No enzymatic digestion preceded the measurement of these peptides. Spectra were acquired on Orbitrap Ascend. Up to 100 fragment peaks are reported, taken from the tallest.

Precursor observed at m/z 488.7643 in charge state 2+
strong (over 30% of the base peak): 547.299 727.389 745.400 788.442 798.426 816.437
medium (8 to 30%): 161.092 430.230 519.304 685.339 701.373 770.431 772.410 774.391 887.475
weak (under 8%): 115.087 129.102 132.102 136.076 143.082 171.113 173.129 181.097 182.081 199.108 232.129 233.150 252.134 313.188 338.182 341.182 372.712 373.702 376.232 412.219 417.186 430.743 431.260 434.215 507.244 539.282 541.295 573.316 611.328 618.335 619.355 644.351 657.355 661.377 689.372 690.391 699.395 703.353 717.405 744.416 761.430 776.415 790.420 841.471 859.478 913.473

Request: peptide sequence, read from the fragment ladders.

The precursor sits at m/z 488.7643 with charge 2+, so the neutral mass is 975.514 Da.

y-ion series, C-terminus onward, starting at 19.018 (water plus a proton):
y2 161.092: +142.074 = perhaps A + A
y3 232.129: +71.037 = A
y5 430.230: +198.101 = a mass that would fit P + T
Delta (MH+ - last y): 546.29 = a gap, left open

b series (read from the N-terminus; start 1.007, a proton):
b 434.215: +433.208 = a gap, left open
b 547.299: +113.084 = L/I
b 644.351: +97.052 = P
b 745.400: +101.049 = T
b 816.437: +71.037 = A
b 887.475: +71.038 = A
From the final b ion to the whole peptide (MH+ minus water): 71.04 = A

These singly charged ions give only part of the sequence: [433.208 Da]LPTAAA. L = Leu or Ile.

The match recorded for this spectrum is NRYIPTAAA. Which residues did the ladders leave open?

433.208: NRY, 433.207 by calculation
The whole peptide comes to 975.514 Da, against 975.514 measured.

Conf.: high, 99%
Marked peaks:
b7: 816.44
b4: 547.30
b6-H2O: 727.39
b6: 745.40
a7: 788.44
b7-H2O: 798.43
a4: 519.30
b8: 887.48
y2: 161.09
y5: 430.23
b3: 434.22
int(PT-H2O): 181.10
a6: 717.41
b5: 644.35
int(PTAA): 341.18
a8: 859.48
int(PT): 199.11
int(PT-CO): 171.11
y2-H2O: 143.08
imm(Y): 136.08
y3: 232.13
b3-NH3: 417.19
y5-H2O: 412.22